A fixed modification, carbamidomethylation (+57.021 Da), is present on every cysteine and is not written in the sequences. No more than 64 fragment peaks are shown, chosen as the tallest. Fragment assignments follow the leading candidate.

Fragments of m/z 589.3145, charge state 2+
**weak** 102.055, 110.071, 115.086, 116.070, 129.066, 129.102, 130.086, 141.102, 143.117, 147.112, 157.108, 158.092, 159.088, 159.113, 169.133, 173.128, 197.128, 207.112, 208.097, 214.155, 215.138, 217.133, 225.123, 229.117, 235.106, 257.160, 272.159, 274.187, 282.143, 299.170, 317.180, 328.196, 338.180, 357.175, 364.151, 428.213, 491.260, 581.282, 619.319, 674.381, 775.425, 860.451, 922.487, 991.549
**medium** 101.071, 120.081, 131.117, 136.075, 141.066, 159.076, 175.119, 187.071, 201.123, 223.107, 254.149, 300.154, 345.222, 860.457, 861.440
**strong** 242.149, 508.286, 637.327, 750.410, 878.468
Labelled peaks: y1 (175.119) | y2 (274.187) | y3 (345.222) | y4 (508.286) | y5 (637.327) | y6 (750.410) | y7 (878.468) | y8 (991.549) | b2 (187.071) | b3 (300.154) | b4 (428.213) | y1-H2O (157.108) | y1-NH3 (158.092) | y2-NH3 (257.160) | y3-NH3 (328.196) | y4-NH3 (491.260) | y5-H2O (619.319) | y7-H2O (860.457) | y7-NH3 (861.440) | b3-H2O (282.143) | a2 (159.076) | a3 (272.159) | int(DL-CO) (201.123) | int(YA-CO) (207.112) | int(LQ-CO) (214.155) | int(DL) (229.117) | int(YA) (235.106) | int(LQ) (242.149) | int(DLQ) (357.175) | int(EYA) (364.151) | imm. Q (101.071) | imm. E (102.055) | imm. Y (136.075)
Best match: ADLQLEYAVR
Confidence in the match: 99%
Mass error: +0.5 ppm; Intensity explained: 77%; Bond coverage: 8 of 9; Measured neutral mass: 1176.614 Da; Stretches of unproven order: A1-D2

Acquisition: Digestion: trypsin. Spectrometer: Q Exactive. Where isotope peaks gave a fragment's charge, it was converted to its singly charged m/z.